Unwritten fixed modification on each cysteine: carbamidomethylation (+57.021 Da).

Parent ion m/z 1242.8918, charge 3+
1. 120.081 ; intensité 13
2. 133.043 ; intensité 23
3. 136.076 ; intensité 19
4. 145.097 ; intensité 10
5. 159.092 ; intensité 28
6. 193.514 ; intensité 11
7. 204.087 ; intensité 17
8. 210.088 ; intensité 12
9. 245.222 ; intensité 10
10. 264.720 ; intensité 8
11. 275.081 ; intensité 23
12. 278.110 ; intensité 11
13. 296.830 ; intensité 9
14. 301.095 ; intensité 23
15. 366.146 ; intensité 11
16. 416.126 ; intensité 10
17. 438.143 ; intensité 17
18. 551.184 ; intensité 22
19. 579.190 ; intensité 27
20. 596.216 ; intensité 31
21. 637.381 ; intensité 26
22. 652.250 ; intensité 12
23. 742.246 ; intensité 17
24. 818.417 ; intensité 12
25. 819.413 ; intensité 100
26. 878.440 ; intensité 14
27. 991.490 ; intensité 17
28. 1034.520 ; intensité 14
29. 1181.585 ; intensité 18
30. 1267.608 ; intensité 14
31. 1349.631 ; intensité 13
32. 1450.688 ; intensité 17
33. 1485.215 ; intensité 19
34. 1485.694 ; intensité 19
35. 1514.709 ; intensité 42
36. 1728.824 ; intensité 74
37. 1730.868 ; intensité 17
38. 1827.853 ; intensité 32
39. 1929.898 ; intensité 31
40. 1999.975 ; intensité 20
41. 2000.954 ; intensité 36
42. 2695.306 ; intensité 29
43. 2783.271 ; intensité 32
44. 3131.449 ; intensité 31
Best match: GTCNYYANSYSFWLATVDVSDMFSKP(ox)Q(deam)SETLK
Estimated probability: 85%
Other candidates: none
Modifications: oxidation on P26 and deamidation on Q27 | Molecular formula: C166H240N38O56S2 | Precursor error: -0.2 ppm | Explained intensity: 63% | Source protein: Collagen alpha-5(IV) chain (COL4A5, P29400) | Residues: 1636-1667 | Taxon: Homo sapiens | Measured neutral mass: 3725.654 Da | Order taken from the database: G1-Y5, Y6-N8, S9-L14, A15-T16, D18-V19, S20-M22, S24-K25, P26-K32
Peaks accounted for:
- 120.081: immonium F
- 133.043: immonium C(cam)
- 136.076: immonium Y
- 159.092: immonium W
- 275.081: CN internal
- 301.095: b3-18
- 366.146: MFS internal
- 416.126: b4-17
- 438.143: CNY internal
- 579.190: b5-17
- 596.216: b5
- 742.246: b6-17
- 819.413: y7
- 991.490: y18-18^2
- 1034.520: y9
- 1181.585: y10
- 1514.709: y13
- 1728.824: y15
- 1827.853: y16
- 1999.975: y18
- 2783.271: y24
- 3131.449: y27

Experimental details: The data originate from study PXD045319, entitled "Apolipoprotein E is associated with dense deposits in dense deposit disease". Taxon: Homo sapiens. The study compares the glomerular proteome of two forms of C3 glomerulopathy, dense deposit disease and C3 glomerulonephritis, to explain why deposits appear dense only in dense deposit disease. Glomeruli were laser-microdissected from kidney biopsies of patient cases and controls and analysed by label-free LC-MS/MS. Sample details: material: laser-microdissected glomeruli (FFPE kidney biopsy). Cleavage enzyme: trypsin.